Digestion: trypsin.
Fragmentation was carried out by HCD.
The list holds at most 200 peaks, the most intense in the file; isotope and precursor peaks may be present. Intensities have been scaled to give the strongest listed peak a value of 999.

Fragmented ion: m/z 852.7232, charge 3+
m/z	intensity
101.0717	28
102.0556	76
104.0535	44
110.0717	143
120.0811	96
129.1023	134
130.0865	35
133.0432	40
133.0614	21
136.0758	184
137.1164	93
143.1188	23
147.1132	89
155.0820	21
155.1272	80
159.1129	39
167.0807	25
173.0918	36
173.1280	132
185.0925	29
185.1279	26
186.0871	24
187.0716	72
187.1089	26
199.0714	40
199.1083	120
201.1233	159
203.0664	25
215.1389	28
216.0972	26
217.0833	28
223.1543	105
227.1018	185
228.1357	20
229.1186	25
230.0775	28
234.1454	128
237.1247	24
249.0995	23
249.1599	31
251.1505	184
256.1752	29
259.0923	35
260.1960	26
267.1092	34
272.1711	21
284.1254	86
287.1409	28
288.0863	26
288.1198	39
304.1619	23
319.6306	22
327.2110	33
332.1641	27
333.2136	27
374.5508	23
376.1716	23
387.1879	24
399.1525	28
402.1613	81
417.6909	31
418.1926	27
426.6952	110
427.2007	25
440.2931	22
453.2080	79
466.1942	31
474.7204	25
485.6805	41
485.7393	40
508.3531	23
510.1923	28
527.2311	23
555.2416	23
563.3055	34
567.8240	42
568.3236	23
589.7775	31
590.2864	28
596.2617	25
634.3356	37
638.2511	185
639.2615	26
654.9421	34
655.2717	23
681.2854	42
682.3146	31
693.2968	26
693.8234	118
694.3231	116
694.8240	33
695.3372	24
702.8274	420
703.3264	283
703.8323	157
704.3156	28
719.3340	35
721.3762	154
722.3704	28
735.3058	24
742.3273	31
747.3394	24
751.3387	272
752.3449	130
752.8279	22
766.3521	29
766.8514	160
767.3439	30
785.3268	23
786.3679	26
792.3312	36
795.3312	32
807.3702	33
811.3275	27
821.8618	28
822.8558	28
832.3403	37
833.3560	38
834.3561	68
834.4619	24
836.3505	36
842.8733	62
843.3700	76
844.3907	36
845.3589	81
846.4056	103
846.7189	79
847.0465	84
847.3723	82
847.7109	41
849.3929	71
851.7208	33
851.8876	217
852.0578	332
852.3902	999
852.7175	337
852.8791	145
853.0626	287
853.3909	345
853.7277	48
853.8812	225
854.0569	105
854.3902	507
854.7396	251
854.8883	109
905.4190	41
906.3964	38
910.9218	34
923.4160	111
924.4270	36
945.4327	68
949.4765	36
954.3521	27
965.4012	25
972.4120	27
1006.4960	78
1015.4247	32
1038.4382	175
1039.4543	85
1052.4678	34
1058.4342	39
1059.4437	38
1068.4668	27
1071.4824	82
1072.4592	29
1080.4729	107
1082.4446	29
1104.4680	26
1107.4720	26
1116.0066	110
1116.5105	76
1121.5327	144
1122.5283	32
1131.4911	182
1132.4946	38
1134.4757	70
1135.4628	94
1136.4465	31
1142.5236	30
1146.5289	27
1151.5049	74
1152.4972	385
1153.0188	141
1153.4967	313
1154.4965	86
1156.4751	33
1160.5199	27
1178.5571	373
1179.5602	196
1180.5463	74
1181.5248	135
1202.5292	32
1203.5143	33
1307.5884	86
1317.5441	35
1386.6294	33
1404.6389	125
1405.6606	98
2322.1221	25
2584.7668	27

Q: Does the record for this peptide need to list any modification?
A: Yes, deamidation on N14.

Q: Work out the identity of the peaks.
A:
147.1132 → y1 +K
234.1454 → y2 +S
333.2136 → y3 +V
563.3055 → y5 +TE
634.3356 → y6 +A
721.3762 → y7 +S
834.4619 → y8 +L
949.4765 → y9 +D
1006.4960 → y10 +G
1121.5327 → y11 +N(+0.98)
1178.5571 → y12 +G
589.7775 → y12++
1307.5884 → y13 +E
1404.6389 → y14 +P
702.8274 → y14++
267.1092 → b2 +HE
510.1923 → b4 +EN
638.2511 → b5 +Q
319.6306 → b5++
751.3387 → b6 +L
376.1716 → b6++
426.6952 → b7++ +T
923.4160 → b8 +A
1038.4382 → b9 +D
1152.4972 → b10 +N
129.1023 → y1-H2O
130.0865 → y1-NH3
1160.5199 → y12-H2O
1386.6294 → y14-H2O
693.8234 → y14-H2O++
249.0995 → b2-H2O
417.6909 → b7-H2O++
905.4190 → b8-H2O
906.3964 → b8-NH3
453.2080 → b8-H2O++
1134.4757 → b10-H2O
1135.4628 → b10-NH3
681.2854 → b12-NH3++
795.3312 → b15-H2O++
1153.0188 → b22-H2O++
846.7189 → precursor-H2O+++
852.7175 → precursor+++
155.0820 → internal TA-H2O
159.1129 → internal VS-CO
173.0918 → internal TA
173.1280 → internal LS-CO
187.0716 → internal AD
187.1089 → internal VS
199.1083 → internal PE-CO
201.1233 → internal LS
215.1389 → internal LT
227.1018 → internal PE
229.1186 → internal DL
230.0775 → internal DN
259.0923 → internal EE
284.1254 → internal PEG
288.1198 → internal TAD
387.1879 → internal DLSA
399.1525 → internal PEGN(+0.98)
402.1613 → internal TADN
101.0717 → imm Q
102.0556 → imm E
110.0717 → imm H
418.1926 → b7-H2O++ isotope
427.2007 → b7++ isotope
694.3231 → y14-H2O++ isotope
694.8240 → y14-H2O++ 2nd isotope
703.3264 → y14++ isotope
703.8323 → y14++ 2nd isotope
752.3449 → b6 isotope
847.0465 → precursor-H2O+++ isotope
924.4270 → b8 isotope
1122.5283 → y11 isotope
1153.4967 → b10 isotope
1154.4965 → b10 2nd isotope
1179.5602 → y12 isotope

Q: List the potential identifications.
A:
1. HEENQLTADNPEGN(+0.98)GDLSATEVSK, confident, 99%